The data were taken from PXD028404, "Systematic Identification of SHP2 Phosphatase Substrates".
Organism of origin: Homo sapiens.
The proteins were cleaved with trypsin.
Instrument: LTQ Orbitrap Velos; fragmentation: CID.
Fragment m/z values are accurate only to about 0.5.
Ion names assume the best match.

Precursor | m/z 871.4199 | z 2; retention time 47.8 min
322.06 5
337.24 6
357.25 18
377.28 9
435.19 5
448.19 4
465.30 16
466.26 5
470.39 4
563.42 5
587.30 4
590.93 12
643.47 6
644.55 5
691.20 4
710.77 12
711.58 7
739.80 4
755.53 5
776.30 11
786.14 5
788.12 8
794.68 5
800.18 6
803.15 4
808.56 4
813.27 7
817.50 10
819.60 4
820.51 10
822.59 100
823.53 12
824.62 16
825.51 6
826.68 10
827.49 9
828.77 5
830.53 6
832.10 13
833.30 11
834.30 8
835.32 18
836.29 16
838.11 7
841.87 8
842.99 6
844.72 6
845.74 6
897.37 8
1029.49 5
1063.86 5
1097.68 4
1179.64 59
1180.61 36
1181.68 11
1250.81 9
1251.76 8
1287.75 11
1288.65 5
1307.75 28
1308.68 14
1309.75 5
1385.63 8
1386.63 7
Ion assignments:
mz,ion
357.25,y3
470.39,y4
824.62,y7
1179.64,y10
1250.81,y11
1307.75,y12
788.12,y15^2
322.06,b3
435.19,b4
563.42,b6
1385.63,b13
337.24,b4-98
465.30,b6-98
691.20,b8-98
820.51,b9-98
1287.75,b13-98
822.59,precursor-98^2
466.26,b6-98 M+1
825.51,y7 M+1
1180.61,y10 M+1
1251.76,y11 M+1
1288.65,b13-98 M+1
1308.68,y12 M+1
1386.63,b13 M+1
Top hit: S[Phospho]PGLGAPEEPQEIPLK [very high]
Mods: phosphorylation on S1
Formula: C74H121N18O28P
Calculated mass: 1740.8335 Da
Matched intensity: 56%
Bond coverage: 8 of 15
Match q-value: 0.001
Organism: Homo sapiens
Precursor neutral mass: 1740.825 Da
Residues the ladder does not order: P2-G3, P7-E9, P10-E12, P14-K16